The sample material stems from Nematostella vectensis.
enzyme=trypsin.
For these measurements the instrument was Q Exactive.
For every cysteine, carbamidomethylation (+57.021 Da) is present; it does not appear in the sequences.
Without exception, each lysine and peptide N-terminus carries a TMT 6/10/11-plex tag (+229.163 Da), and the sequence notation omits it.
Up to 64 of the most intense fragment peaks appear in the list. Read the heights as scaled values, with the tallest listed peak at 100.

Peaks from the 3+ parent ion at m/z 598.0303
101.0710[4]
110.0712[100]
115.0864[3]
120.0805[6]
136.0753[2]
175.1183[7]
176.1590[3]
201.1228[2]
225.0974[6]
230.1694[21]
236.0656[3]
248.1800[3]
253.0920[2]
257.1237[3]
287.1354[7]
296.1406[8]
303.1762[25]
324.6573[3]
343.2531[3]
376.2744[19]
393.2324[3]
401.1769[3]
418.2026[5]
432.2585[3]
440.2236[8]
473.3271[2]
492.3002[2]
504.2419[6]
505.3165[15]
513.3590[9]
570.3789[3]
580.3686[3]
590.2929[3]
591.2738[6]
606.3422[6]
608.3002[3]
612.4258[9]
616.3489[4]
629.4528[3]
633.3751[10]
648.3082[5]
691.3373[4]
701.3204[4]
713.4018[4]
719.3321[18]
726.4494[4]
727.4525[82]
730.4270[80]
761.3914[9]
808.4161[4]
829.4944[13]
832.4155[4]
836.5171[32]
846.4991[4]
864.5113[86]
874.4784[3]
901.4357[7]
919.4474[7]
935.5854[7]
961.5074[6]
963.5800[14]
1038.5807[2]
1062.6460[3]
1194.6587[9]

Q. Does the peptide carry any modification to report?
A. Nope.

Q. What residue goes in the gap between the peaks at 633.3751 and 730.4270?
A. A gap of 97.0519 fits proline (P), residue mass 97.0528.

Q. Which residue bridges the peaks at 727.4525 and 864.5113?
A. The peaks are 137.0588 apart, matching histidine (H) with residue mass 137.0589.

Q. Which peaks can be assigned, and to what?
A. 110.0712 H immonium; 864.5113 b6; 727.4525 b5; 730.4270 y4; 836.5171 a6; 230.1694 cleaved tag; 376.2744 y1; 505.3165 y2; 963.5800 b7; 829.4944 y5; 633.3751 y3; 612.4258 b4; 513.3590 b3; 935.5854 a7; 225.0974 DH-CO internal; 713.4018 y4-NH3; 846.4991 b6-H2O; 616.3489 y3-NH3; 101.0710 Q immonium; 343.2531 b1; 1062.6460 b8; 253.0920 DH internal

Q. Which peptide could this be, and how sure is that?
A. IGLVDHVVPQEK, secure

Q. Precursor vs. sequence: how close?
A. The calculated m/z comes out at 598.0293, for an error of +1.7 ppm.